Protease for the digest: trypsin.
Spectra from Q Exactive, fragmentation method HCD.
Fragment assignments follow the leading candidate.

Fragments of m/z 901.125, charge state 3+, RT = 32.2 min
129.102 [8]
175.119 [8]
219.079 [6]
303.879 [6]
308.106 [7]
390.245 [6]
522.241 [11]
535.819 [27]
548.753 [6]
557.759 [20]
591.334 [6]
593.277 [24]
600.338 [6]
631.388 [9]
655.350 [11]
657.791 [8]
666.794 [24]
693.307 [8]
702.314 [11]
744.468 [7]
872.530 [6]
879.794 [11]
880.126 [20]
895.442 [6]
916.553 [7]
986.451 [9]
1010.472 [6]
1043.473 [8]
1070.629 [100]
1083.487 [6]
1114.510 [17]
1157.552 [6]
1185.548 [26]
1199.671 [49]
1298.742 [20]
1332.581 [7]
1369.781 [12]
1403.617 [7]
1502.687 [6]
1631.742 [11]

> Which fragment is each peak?
mz,ion
175.12,y1
219.08,int AM(ox)
390.25,y3
522.24,b10++
535.82,y9++
548.75,b11-H2O++
557.76,b11++
591.33,y10-H2O++
593.28,b12++
600.34,y10++
631.39,y5
655.35,b6
657.79,b13-H2O++
666.79,b13++
693.31,b14-H2O++
702.31,b14++
744.47,y6
872.53,y7
879.79,precursor-CH4SO+++
880.13,precursor-CH4SO+++ M+1
895.44,precursor-NH3+++
986.45,b9
1043.47,b10
1070.63,y9
1114.51,b11
1157.55,a12
1185.55,b12
1199.67,y10
1298.74,y11
1332.58,b13
1369.78,y12
1403.62,b14
1502.69,b15
1631.74,b16

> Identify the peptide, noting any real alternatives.
#1 RQAEGLSEDGAAM(ox)AVEPTQIQLSKR (0.99)

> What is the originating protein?
Dystrophin (DMD, P11532), residues 1931 to 1955.

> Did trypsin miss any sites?
The chain stayed uncut after R1 and K24, which makes 2.